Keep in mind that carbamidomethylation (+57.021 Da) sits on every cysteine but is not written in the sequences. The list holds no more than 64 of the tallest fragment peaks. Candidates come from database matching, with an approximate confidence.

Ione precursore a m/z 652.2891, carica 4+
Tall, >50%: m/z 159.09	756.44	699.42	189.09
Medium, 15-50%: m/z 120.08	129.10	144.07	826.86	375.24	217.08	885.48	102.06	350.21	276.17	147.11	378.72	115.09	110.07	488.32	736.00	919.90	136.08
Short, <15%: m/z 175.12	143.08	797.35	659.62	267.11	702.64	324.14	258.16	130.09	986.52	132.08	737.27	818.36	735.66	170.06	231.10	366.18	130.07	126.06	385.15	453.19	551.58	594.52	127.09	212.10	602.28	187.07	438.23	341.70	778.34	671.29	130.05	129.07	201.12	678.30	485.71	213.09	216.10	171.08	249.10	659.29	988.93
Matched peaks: 147.11 = y1, 438.23 = y3, 678.30 = y10^2+, 778.34 = y12^2+, 826.86 = y13^2+, 551.58 = y13^3+, 919.90 = y14^2+, 659.29 = y15^3+, 797.35 = y18^3+, 217.08 = b2, 129.10 = y1-H2O, 130.09 = y1-NH3, 385.15 = b3-H2O, 189.09 = a2, 366.18 = int(VEH), 453.19 = int(EHW), 102.06 = immonium E, 110.07 = immonium H, 136.08 = immonium Y, 159.09 = immonium W
Candidate: DTWVEHWPEAEECQDQKYQK (90%)
Mods: only the fixed ones; Molecular formula: C114H160N30O39S; Share of listed intensity explained: 39%; Bonds covered: 8 of 19; Taxon: Mus musculus; Order not fixed by the main ion series: D1-T2, W3-E5, E9-A10, E11-K17, Y18-Q19

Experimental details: This one is from Mus musculus. 5 µL CSF denatured in urea/thiourea, reduced with DTT, alkylated with IAA, digested with LysC and trypsin, desalted on C18 StageTips; label-free 270 min nanoLC on 50 cm PepMap C18, Q Exactive top-10 DDA, two technical replicates. Sample conditions: material: cerebrospinal fluid; time: adult. Protease used: trypsin. The spectra come from Q Exactive, and fragmentation was by HCD.